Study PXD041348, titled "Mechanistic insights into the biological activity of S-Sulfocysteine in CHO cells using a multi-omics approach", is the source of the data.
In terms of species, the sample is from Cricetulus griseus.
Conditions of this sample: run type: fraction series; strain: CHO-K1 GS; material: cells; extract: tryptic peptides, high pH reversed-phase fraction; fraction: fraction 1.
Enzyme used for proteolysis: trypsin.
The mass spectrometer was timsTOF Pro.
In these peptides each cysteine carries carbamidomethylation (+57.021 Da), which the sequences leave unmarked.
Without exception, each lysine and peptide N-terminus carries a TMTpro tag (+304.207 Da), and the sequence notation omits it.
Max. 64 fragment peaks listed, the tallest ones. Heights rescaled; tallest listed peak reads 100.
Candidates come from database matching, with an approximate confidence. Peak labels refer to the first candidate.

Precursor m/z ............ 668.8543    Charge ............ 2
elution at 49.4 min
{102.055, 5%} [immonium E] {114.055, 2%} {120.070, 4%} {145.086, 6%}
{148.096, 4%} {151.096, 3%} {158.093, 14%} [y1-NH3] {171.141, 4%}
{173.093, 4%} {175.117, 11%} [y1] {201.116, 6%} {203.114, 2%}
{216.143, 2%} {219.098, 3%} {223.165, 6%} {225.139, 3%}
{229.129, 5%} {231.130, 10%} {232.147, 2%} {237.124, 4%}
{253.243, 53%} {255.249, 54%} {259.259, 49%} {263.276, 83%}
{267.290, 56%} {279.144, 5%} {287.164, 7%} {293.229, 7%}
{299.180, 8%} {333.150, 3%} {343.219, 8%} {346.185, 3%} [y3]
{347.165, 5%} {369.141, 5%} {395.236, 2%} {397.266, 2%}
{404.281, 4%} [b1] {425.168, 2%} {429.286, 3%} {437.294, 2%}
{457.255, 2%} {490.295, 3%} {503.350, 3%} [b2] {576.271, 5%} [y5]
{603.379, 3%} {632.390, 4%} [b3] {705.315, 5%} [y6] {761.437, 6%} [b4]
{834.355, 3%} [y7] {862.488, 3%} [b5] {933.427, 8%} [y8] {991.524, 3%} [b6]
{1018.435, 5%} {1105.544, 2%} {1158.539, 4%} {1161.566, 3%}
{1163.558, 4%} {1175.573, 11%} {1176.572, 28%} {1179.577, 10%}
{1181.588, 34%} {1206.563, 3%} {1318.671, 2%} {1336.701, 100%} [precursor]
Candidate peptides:
1. VVEETENGR (probable, 90%)
Elemental formula: C49[13C]7H94N14[15N]2O21 | Calculated monoisotopic mass: 1335.6955 Da | Mass error: -1.1 ppm | Matched intensity: 25% | Neutral mass: 1335.694 Da | Residues the ladder does not order: N7-G8